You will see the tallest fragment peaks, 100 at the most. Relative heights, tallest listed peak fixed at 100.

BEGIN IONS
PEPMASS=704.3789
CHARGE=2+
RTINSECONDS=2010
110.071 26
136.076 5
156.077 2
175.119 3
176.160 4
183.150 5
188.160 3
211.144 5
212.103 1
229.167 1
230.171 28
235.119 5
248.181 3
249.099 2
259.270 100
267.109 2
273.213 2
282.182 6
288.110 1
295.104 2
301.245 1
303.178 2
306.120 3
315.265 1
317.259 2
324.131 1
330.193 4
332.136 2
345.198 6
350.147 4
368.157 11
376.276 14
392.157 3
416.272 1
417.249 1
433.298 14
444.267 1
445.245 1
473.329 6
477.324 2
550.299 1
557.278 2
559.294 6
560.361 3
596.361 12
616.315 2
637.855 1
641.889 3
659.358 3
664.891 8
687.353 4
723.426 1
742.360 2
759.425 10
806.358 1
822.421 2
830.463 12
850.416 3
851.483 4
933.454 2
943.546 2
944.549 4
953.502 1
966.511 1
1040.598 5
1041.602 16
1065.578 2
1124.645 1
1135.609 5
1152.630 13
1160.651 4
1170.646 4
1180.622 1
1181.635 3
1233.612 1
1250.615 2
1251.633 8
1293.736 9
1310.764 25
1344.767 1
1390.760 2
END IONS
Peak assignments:
tag ion: 230.17
immonium H: 110.07
y2: 433.30
y1: 376.28
y3: 596.36
y5: 830.46
b3: 368.16
y4: 759.43
int PLA: 282.18
immonium Y: 136.08
y7: 1040.60
b3-H2O: 350.15
y6: 943.55
y2-NH3: 416.27
int PLAY: 445.25
Peptide: TEHPLAYYGK[TMT6plex]
Conf.: firm
Modifications: a TMT 6/10/11-plex tag on K10
Error: +2.5 ppm
Bond coverage: 7 of 9
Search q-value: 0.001
Protein: Phosphopentomutase (drm, P46353)
Residues: 68-77

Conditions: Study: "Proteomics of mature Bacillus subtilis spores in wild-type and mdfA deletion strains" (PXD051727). Taxon: Bacillus subtilis PY79. The sample: strain: PY79; material: mature spores; extract: high pH reversed-phase peptide fraction; fraction: 2. The digest was prepared with trypsin. Instrument = Orbitrap Fusion.